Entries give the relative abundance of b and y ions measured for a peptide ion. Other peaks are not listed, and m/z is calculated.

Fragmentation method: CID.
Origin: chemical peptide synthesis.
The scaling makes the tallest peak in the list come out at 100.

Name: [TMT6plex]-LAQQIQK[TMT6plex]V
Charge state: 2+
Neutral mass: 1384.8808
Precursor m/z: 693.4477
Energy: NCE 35
m/z	intensity	Ion
634.908	100.0	b7(2+)
670.409	57.0	b4
1043.641	40.0	y7
343.254	22.0	b1
972.604	21.0	y6
542.350	20.0	b3
603.403	20.0	y3
716.487	20.0	y4
475.344	18.0	y2
414.291	17.0	b2
783.493	17.0	b5
844.545	13.0	y5
911.551	13.0	b6
486.806	8.0	y6(2+)
522.324	3.0	y7(2+)
358.747	2.0	y4(2+)

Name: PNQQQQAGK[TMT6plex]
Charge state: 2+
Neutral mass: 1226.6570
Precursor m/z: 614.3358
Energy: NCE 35
m/z	intensity	Ion
433.297	100.0	y2
504.334	81.0	y3
632.393	57.0	y4
596.279	48.0	b5
760.451	42.0	y5
888.510	25.0	y6
340.162	19.0	b3
376.276	17.0	y1
468.220	17.0	b4
724.337	16.0	b6
565.809	14.0	y8(2+)
795.374	14.0	b7
508.788	11.0	y7(2+)
1016.569	10.0	y7
212.103	9.0	b2
852.396	4.0	b8
380.729	3.0	y5(2+)
444.759	1.0	y6(2+)

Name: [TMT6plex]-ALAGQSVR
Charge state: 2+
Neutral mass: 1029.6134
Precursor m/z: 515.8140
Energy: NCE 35
m/z	intensity	Ion
757.441	100.0	b6
485.328	97.1	b3
730.421	88.6	y7
175.119	80.0	y1
617.337	75.7	y6
414.291	74.3	b2
856.509	72.9	b7
670.409	71.4	b5
301.207	55.7	b1
273.653	40.0	y5(2+)
546.299	37.1	y5
542.350	30.0	b4
274.187	21.4	y2
361.219	15.7	y3
489.278	15.7	y4
245.143	7.1	y4(2+)
365.714	5.7	y7(2+)
309.172	2.9	y6(2+)